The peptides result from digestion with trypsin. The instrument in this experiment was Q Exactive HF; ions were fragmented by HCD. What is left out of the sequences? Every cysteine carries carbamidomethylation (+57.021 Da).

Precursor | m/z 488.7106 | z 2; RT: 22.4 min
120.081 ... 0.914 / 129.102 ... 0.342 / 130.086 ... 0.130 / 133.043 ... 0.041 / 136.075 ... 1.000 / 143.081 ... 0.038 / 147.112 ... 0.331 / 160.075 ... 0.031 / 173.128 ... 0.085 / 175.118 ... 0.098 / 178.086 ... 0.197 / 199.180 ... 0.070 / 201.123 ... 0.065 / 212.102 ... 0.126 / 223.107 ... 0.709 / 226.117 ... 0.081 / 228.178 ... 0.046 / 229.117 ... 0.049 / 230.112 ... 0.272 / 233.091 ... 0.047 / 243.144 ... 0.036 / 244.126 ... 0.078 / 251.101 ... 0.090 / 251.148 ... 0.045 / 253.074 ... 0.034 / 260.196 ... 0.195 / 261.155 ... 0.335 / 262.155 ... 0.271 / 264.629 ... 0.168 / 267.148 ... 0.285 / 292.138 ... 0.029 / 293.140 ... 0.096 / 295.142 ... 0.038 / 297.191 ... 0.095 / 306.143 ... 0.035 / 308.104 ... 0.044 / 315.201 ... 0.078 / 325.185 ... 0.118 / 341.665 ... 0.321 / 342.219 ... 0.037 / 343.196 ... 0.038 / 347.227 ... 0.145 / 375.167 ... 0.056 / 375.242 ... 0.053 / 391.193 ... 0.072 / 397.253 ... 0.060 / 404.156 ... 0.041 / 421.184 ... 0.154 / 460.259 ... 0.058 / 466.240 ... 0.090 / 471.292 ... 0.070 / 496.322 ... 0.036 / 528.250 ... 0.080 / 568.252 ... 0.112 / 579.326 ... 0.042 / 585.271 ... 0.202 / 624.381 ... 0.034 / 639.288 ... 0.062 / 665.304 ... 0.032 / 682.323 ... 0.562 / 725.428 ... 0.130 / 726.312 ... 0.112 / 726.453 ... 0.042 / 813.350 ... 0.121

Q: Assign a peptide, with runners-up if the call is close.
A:
#1 YSSAFCNK [99%]

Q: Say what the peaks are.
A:
immonium Y 136.08
immonium F 120.08
a2 223.11
y1-H2O 129.10
y2 261.16
y1 147.11
y3 421.18
y1-NH3 130.09
y7 813.35
y4 568.25
b2 251.10
y2-NH3 244.13
y5 639.29
b2-H2O 233.09
int FC 308.10
immonium C(cam) 133.04
y3-NH3 404.16
y2-H2O 243.14
int SAF 306.14
Likely interfering peptide: FFPGHESR [z=2] - y1 175.12, b2 295.14, y3 391.19, y4 528.25, y5 585.27, y6 682.32